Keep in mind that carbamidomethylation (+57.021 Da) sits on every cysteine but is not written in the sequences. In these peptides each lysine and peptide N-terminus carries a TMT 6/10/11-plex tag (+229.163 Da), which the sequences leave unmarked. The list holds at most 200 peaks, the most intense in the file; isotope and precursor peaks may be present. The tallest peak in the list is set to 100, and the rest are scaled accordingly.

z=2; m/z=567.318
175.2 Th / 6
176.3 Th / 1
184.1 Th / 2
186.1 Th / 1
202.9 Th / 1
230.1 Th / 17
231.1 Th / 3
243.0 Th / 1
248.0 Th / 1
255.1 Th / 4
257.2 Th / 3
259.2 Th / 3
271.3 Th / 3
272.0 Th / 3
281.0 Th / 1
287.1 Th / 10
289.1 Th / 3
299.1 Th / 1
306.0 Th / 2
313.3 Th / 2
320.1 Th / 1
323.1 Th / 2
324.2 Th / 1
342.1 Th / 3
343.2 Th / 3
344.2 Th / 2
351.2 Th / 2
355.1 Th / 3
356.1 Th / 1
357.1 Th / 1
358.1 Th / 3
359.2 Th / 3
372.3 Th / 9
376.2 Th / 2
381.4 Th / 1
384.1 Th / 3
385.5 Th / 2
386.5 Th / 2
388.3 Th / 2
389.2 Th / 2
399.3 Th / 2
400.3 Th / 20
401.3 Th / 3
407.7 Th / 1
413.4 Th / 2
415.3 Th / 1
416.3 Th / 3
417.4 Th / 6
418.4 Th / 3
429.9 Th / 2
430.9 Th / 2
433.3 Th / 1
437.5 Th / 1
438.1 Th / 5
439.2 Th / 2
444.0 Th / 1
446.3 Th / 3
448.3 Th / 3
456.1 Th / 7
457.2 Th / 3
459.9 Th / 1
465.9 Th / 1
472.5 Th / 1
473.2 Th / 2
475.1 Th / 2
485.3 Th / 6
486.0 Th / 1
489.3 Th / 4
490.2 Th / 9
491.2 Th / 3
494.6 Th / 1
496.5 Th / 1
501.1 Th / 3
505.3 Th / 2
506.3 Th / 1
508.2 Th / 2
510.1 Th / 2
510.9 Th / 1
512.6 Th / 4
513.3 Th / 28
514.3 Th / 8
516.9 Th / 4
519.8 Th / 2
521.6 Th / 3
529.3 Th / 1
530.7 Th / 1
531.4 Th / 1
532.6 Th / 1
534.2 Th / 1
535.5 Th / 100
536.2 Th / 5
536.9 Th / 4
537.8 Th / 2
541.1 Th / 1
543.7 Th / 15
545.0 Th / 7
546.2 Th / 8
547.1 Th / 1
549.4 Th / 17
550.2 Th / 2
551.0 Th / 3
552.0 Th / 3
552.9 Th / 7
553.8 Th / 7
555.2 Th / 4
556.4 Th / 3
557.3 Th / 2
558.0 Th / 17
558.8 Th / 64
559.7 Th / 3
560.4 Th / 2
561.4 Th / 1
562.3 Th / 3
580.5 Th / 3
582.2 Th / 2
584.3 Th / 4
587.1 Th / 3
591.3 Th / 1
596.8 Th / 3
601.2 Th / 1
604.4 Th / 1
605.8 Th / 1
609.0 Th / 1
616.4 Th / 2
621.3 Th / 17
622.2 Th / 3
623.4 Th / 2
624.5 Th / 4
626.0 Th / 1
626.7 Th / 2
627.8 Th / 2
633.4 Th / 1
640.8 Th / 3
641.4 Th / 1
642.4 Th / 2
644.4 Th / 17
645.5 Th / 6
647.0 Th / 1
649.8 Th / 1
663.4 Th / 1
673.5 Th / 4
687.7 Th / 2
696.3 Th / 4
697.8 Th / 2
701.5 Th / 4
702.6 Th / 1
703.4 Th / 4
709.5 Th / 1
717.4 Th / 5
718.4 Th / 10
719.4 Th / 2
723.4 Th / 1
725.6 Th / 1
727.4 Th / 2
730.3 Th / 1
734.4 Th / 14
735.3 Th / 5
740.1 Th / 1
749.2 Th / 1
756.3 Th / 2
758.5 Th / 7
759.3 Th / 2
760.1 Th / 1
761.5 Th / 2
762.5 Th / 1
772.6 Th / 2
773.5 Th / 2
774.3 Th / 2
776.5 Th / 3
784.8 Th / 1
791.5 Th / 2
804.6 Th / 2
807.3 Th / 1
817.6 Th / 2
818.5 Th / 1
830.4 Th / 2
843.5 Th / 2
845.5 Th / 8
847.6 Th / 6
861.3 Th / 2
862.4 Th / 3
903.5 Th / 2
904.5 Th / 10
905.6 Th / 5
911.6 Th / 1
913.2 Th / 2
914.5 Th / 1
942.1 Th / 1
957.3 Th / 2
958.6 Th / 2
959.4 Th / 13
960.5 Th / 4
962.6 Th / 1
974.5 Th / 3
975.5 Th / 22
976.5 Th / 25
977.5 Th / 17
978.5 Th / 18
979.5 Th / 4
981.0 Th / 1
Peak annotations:
175.2 → y1 +R
289.1 → y2 +N
376.2 → y3 +S
490.2 → y5 +GG
621.3 → y6 +M
734.4 → y7 +I
287.1 → b1 +G
400.3 → b2 +L
513.3 → b3 +I
644.4 → b4 +M
701.5 → b5 +G
845.5 → b7 +GS
959.4 → b8 +N
259.2 → a1
372.3 → a2
558.8 → precursor-H2O^2+
401.3 → b2 M+1
491.2 → y5 M+1
514.3 → b3 M+1
622.2 → y6 M+1
645.5 → b4 M+1
702.6 → b5 M+1
735.3 → y7 M+1
960.5 → b8 M+1
Putative peptide: GLIMGGSNR
How sure: 0.99
PTMs: only the fixed ones | Molecular formula: C44[13C]4H85N14[15N]O14S | Explained intensity: 29% | Bonds covered: 8 of 8 | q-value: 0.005 | Protein: ATP-dependent RNA helicase DDX18 (DDX18, Q9NVP1) | Protein positions: 283-291 | Precursor neutral mass: 1132.621 Da | Peptide ends: one end was not made by the enzyme | Residues whose order the peaks leave open: none

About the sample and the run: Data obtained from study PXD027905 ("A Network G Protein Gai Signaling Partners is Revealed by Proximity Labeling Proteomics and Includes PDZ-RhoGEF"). Sample source (organism): Homo sapiens. The protease used was trypsin. Note that the data were acquired on Orbitrap Fusion with CID fragmentation. The fragment scans are low resolution (about ±0.5 m/z).